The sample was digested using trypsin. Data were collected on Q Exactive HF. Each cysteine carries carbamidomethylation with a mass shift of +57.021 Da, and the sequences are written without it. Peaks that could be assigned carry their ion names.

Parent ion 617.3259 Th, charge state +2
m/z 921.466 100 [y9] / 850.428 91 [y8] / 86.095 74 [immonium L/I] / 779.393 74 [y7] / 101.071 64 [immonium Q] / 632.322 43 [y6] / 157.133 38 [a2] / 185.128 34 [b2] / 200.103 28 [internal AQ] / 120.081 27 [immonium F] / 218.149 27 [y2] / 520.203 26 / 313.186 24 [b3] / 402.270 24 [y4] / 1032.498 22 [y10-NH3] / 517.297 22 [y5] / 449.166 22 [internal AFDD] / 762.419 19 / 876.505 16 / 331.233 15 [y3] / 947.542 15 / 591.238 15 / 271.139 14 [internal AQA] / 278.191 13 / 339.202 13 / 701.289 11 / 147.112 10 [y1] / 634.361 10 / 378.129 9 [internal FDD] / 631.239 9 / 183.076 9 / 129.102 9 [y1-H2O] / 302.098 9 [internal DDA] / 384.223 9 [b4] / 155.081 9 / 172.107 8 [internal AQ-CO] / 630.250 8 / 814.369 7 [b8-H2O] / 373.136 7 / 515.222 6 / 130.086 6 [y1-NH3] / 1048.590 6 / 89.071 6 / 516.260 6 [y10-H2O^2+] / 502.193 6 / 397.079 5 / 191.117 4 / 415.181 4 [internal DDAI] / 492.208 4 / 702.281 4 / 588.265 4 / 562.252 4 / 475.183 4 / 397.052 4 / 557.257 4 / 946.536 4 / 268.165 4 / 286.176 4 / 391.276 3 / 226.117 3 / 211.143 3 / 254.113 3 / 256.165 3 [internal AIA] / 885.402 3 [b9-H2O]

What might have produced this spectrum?
LAQAAFDDAIAK
Reliability: 0.99

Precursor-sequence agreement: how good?
Calc. m/z 617.3273, error -2.3 ppm.